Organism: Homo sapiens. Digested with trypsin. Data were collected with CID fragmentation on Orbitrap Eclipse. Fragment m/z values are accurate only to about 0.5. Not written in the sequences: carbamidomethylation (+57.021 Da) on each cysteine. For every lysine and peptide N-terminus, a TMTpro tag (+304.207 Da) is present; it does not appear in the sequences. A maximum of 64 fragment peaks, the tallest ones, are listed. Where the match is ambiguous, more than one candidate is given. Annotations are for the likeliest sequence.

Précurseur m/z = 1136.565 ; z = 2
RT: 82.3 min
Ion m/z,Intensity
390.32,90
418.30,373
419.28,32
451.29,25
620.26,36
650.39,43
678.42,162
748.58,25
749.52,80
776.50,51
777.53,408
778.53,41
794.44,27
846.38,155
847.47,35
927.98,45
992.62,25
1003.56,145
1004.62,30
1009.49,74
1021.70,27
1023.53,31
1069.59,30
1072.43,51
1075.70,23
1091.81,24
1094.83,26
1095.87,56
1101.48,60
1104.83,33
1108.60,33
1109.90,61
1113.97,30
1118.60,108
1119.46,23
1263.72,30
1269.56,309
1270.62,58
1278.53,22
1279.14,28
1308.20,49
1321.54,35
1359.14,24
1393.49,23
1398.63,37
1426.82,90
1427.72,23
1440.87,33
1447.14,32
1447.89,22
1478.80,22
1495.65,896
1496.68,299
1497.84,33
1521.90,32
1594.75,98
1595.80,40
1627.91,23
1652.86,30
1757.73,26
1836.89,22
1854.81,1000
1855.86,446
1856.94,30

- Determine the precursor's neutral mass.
  (m/z − 1.00728) × 2 = 2271.115 Da.

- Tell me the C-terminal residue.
  Arginine [R].

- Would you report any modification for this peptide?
  None.

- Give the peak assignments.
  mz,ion
620.26,y5
846.38,y7 +PE
1009.49,y8 +Y
1269.56,y10 +PY
1398.63,y11 +E
1495.65,y12 +P
748.58,y12^2
1594.75,y13 +V
1757.73,y14 +Y
1854.81,y15 +P
927.98,y15^2
418.30,b1 +L
678.42,b3 +PY
777.53,b4 +V
1003.56,b6 +PE
1263.72,b8 +PY
1426.82,b9 +Y
1652.86,b11 +PE
1836.89,y15-H2O
390.32,a1
650.39,a3
749.52,a4
419.28,b1 M+1
778.53,b4 M+1
847.47,y7 M+1
1004.62,b6 M+1
1270.62,y10 M+1
1427.72,b9 M+1
1496.68,y12 M+1
1595.80,y13 M+1
1855.86,y15 M+1

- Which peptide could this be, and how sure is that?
  LPYVPEPYYPESGWDR
How sure: 0.99
Could also be: -

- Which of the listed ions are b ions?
  b1, b3, b4, b6, b8, b9 and b11.

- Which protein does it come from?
  Complex I assembly factor TIMMDC1, mitochondrial (TIMMDC1, Q9NPL8), residues 42 to 57.